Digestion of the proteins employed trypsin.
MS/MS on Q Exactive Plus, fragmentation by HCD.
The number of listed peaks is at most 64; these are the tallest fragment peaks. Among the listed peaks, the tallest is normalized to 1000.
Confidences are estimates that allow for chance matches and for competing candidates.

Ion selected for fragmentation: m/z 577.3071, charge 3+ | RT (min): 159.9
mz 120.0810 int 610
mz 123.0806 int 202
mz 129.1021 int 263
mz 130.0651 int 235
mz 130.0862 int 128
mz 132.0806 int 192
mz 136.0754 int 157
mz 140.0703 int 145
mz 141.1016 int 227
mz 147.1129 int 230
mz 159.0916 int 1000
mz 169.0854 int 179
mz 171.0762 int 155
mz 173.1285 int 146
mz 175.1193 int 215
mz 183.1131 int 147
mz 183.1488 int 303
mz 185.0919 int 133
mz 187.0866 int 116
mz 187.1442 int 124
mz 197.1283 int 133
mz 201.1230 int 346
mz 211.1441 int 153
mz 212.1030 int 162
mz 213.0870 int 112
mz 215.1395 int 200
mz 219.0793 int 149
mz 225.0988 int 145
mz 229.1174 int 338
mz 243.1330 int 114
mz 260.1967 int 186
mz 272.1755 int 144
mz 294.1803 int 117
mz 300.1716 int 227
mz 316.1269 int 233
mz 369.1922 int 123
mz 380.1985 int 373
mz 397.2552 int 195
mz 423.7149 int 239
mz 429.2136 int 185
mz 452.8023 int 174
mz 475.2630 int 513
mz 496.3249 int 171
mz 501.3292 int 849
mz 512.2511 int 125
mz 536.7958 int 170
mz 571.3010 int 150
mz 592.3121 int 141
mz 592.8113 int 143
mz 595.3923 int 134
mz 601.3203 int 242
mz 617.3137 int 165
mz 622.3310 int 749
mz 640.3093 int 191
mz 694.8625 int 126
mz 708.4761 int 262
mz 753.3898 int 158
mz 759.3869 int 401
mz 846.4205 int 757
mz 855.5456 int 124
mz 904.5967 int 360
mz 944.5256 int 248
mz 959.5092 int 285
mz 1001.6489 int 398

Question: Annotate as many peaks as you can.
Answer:
ion	m/z
imm W	159.0916
y(7)	846.4205
y(5)	622.3310
imm F	120.0810
y(4)	475.2630
y(6)	759.3869
y(6)++	380.1985
int LS	201.1230
y(8)	959.5092
y(10)++	601.3203
y(7)++	423.7149
int WE	316.1269
int LW	300.1716
y(1)	175.1193
int TL	215.1395
b(5)-H2O	640.3093
int LWE	429.2136
y(9)++	536.7958
b(2)-H2O	212.1030
b(6)-H2O	753.3898
prec-H2O+++	571.3010
int LS-H2O	183.1131
int LS-CO	173.1285
int SH	225.0988
int LW-CO	272.1755
y(10)-NH3++	592.8113
y(10)-H2O++	592.3121
int TL-H2O	197.1283
b(4)-NH3	512.2511
int TL-CO	187.1442
int EL	243.1330
b(2)-NH3	213.0870

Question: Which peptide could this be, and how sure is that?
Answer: QTLWELLSHFAQTR (almost certain)